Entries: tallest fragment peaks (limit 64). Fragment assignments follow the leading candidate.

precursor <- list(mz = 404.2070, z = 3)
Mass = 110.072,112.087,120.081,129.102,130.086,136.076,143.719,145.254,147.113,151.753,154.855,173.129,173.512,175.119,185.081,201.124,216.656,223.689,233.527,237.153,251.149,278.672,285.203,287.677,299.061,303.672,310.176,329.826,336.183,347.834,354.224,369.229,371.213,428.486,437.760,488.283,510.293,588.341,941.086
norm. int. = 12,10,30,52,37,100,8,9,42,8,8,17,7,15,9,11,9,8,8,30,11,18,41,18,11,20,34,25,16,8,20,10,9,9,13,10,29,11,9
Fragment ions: none made
Best match: unassigned

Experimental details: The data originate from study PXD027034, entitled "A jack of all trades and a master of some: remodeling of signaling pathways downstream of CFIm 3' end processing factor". This sample is of Homo sapiens origin. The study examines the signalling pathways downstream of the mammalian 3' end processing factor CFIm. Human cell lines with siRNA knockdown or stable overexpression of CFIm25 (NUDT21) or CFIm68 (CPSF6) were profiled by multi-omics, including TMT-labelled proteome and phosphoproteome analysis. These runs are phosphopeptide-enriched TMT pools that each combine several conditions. Experimental condition: material: cultured cells (cell line). Spectra were acquired on Q Exactive HF.